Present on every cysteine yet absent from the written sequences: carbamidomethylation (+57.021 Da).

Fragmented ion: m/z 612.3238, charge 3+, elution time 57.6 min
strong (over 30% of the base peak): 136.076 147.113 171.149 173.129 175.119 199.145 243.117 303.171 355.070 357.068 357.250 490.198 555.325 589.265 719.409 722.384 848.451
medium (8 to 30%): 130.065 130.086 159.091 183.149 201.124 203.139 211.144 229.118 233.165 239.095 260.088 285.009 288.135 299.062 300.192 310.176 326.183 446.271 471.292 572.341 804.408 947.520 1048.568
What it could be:
- VVGSDMVVTVEFTNPLK | confident
PTMs: none
Formula: C82H135N19O26S
Theoretical neutral mass: 1833.9546 Da
Precursor error: -2.8 ppm
Matched intensity: 38%
Bonds covered: 10 of 16
Taxon: Equus caballus
Neutral mass: 1833.950 Da
Residues whose order the peaks leave open: G3-M6, P15-L16
Assignments:
171.149  a2
357.250  y3
147.113  y1
199.145  b2
848.451  y7
589.265  b6
719.409  y6
130.086  y1-NH3
1048.568  y9
471.292  y4
947.520  y8
300.192  internal VVT
260.088  internal GSD
572.341  y5

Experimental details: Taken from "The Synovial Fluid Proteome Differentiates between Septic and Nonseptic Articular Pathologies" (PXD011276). The biological source of the sample is Equus caballus. Protein digestion was performed with trypsin. The peptides were measured on Q Exactive.